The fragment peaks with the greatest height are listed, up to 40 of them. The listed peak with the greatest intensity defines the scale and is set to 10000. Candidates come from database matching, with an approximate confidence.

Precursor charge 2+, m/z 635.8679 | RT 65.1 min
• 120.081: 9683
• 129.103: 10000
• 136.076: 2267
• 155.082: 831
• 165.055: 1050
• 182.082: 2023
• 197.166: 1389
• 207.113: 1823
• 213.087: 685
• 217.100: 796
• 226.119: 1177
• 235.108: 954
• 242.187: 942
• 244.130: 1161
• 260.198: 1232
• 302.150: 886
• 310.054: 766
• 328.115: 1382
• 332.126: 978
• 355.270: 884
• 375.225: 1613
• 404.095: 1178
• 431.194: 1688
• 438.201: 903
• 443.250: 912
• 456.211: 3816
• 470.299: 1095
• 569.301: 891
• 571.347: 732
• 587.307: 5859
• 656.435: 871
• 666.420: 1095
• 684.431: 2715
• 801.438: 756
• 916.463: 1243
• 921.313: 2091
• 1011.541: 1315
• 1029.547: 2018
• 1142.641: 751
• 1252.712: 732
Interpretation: KLIDTIPDDKL
Confidence: 99%
Mass error: +2.5 ppm; Matched intensity: 41%; Cleavages seen: 8 of 10; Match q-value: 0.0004; From protein: RecQ-like DNA helicase BLM (BLM, P54132); Neutral mass: 1269.721 Da; Residues the ladder does not order: P7-D8, K10-L11
Fragment annotation: 242.187 b2; 260.198 y2; 328.115 internal PDD; 355.270 b3; 375.225 y3; 443.250 internal LIDT; 456.211 internal PDDK; 470.299 b4; 569.301 y5-H2O; 571.347 b5; 587.307 y5; 656.435 a6; 666.420 b6-H2O; 684.431 b6; 801.438 y7; 916.463 y8; 1011.541 b9; 1029.547 y9; 1142.641 y10

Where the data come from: Organism of origin: Homo sapiens. Experimental condition: extract: MHC class I immunoprecipitated peptides. The analysis was done without digesting the sample with a protease. The data come from orbitrap.